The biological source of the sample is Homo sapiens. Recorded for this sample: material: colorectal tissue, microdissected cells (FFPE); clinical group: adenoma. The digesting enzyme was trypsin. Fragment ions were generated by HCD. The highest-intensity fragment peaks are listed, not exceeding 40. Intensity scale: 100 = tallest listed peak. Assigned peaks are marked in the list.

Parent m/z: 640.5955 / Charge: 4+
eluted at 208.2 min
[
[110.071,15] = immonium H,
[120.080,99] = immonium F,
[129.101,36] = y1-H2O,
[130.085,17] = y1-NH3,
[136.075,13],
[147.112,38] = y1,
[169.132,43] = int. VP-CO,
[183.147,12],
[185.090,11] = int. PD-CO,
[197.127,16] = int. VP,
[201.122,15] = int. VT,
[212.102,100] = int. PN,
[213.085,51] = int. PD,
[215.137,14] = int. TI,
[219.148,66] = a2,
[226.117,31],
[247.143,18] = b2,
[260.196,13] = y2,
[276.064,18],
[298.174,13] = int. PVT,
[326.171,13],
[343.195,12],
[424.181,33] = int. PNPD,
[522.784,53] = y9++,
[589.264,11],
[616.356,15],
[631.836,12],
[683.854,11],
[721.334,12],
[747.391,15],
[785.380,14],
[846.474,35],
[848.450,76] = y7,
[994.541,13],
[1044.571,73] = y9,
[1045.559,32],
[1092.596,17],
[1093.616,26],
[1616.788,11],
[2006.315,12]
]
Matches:
1) VFGPTIVAHAVPNPDPVTMLQDIK (confidence 0.90)
Formula: C117H187N29O33S | Explained intensity: 70% | Stretches of unproven order: V1-F2, G3-D15, P16-V17, T18-D22